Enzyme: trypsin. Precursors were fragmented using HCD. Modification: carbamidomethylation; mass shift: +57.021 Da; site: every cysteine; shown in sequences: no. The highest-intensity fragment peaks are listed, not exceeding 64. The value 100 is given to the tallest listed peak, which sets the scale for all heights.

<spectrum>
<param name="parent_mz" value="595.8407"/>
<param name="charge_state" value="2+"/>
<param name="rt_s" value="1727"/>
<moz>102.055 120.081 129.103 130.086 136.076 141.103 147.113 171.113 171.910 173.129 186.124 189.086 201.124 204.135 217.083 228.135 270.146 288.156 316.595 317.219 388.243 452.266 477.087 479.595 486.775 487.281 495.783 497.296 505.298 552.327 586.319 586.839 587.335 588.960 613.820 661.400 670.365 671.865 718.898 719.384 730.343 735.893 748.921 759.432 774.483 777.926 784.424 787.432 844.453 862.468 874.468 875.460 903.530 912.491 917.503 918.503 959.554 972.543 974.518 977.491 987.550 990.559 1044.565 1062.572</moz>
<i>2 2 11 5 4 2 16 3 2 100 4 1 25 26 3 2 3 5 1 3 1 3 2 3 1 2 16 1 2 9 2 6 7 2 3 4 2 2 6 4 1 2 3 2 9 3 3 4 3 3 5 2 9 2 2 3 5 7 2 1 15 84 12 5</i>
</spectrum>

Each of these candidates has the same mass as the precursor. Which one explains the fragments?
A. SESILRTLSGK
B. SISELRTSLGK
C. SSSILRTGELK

Which one? B, SISELRTSLGK.

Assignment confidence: almost certain, 99%
Annotation: [(102.055, "immonium E"), (129.103, "y1-H2O"), (130.086, "y1-NH3"), (147.113, "y1"), (171.113, "int. LG"), (173.129, "a2"), (186.124, "y2-H2O"), (189.086, "int. TS"), (201.124, "b2"), (204.135, "y2"), (217.083, "int. SE"), (270.146, "b3-H2O"), (288.156, "b3"), (317.219, "y3"), (452.266, "y8^2"), (486.775, "y9-H2O^2"), (495.783, "y9^2"), (505.298, "y5"), (552.327, "y10^2"), (586.839, "p-H2O^2"), (661.400, "y6"), (759.432, "a7"), (774.483, "y7"), (787.432, "b7"), (874.468, "b8"), (903.530, "y8"), (959.554, "a9"), (972.543, "y9-H2O"), (987.550, "b9"), (990.559, "y9"), (1044.565, "b10")]